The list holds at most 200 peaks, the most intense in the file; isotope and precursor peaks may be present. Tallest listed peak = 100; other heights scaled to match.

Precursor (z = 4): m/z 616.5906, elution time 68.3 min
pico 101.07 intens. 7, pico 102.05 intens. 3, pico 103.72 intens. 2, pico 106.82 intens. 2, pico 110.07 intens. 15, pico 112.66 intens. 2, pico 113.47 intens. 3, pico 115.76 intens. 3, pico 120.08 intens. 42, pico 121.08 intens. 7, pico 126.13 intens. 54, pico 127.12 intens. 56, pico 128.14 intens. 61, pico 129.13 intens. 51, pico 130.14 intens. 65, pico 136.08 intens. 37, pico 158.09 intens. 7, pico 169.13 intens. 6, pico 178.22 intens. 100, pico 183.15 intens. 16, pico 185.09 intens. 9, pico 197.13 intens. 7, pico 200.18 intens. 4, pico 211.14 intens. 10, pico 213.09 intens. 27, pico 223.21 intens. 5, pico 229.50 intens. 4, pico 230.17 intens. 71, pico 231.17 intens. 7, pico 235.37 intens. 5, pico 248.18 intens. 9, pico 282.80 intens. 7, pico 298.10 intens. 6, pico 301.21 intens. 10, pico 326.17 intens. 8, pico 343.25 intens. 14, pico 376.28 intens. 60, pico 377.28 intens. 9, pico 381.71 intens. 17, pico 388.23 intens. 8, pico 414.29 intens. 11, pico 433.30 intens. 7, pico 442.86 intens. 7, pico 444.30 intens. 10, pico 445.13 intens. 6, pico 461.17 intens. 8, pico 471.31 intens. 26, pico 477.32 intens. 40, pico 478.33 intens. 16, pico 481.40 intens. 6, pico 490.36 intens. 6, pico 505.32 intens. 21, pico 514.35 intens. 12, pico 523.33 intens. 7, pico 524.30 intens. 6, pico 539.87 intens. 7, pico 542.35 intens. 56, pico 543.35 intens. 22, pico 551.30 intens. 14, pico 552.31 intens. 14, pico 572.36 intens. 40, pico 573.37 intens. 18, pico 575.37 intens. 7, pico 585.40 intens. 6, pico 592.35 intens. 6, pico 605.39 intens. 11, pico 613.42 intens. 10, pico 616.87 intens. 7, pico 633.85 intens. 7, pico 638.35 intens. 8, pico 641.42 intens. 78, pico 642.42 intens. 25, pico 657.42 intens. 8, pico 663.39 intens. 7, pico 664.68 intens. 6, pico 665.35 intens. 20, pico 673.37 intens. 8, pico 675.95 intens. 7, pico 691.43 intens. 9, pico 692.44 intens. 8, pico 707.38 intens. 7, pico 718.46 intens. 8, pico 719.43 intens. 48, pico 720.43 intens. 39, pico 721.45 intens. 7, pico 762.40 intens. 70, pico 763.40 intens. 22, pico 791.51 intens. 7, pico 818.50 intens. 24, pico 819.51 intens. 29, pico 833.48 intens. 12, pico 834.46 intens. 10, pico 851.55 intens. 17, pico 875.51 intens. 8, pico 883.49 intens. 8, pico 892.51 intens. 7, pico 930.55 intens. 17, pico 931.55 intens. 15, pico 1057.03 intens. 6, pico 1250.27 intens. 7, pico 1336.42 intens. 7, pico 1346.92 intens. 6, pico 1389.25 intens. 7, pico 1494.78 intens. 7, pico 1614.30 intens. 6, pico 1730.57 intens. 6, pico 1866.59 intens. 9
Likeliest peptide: (+229.16)-AIGAVPLIQGEYM(+15.99)IPC(+57.02)EK(+229.16)
Confidence in the match: high
PTMs: a TMT 6/10/11-plex tag on the N-terminus, oxidation on M13, carbamidomethylation on C16 and a TMT 6/10/11-plex tag on K18; Chemical formula: C105[13C]8H185N23[15N]2O31S2; Error: +0.6 ppm; Matched intensity: 48%; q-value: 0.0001; Precursor neutral mass: 2462.333 Da
Assignments: 101.07 = imm. Q, 102.05 = imm. E, 126.13 = reporter, 127.12 = reporter, 128.14 = reporter, 129.13 = reporter, 130.14 = reporter, 136.08 = imm. Y, 230.17 = whole tag, 231.17 = whole tag isotope, 301.21 = b1, 376.28 = y1, 377.28 = y1 isotope, 381.71 = y4++, 414.29 = b2, 471.31 = b3, 505.32 = y2, 514.35 = a4, 542.35 = b4, 613.42 = a5, 638.35 = internal PLIQGE, 641.42 = b5, 642.42 = b5 isotope, 665.35 = y3, 762.40 = y4, 763.40 = y4 isotope, 851.55 = b7
Looks chimeric with: (+229.16)-ITQFVVPDLQTK(+229.16), charge 3, m/z 616.37; its peaks: 444.30 = b2, 477.32 = y2, 572.36 = b3, 718.46 = y4, 719.43 = b4, 818.50 = b5, 930.55 = y6

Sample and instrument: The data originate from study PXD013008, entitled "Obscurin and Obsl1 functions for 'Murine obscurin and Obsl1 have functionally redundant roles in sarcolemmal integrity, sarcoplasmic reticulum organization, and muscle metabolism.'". Biological source: Mus musculus. Cleaved with trypsin. Fragmentation was carried out by HCD, with LTQ Orbitrap Elite as the instrument.